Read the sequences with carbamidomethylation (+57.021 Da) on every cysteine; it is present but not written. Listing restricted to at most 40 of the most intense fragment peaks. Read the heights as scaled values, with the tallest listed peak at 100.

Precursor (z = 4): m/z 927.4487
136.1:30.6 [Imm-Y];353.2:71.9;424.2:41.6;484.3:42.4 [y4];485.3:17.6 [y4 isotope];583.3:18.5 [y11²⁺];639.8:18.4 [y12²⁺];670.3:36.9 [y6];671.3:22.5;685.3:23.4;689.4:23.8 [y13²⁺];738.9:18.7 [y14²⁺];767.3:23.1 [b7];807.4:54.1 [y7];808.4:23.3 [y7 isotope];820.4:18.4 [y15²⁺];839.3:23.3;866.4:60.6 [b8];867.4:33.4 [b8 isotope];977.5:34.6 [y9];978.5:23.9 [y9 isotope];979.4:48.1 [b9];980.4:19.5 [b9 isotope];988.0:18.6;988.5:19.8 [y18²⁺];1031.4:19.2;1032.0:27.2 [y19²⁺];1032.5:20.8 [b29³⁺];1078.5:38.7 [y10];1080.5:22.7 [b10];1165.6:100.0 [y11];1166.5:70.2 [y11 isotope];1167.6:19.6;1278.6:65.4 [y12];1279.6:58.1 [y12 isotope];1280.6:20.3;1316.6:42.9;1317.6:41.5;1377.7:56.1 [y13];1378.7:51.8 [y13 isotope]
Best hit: STDGKYDVITDGETYSGYDYVVISTGLHGEPVIR
Certainty: 0.99
Elemental formula: C164H248N40O58; Calculated mass: 3705.7686 Da; Precursor error: -0.8 ppm; Share of listed intensity explained: 76%; Cleavages seen: 17 of 33; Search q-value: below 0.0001; Protein's organism: Trichodesmium erythraeum

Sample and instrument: This sample is of Trichodesmium erythraeum IMS101 origin. Proteins extracted, embedded in polyacrylamide tube gel, reduced, alkylated, trypsin digested, peptides extracted; label-free LC-MS/MS on Orbitrap Fusion. Experimental condition: strain: IMS101. The peptides result from digestion with trypsin. Instrument of acquisition: Orbitrap Fusion. Fragment m/z values are accurate only to about 0.5.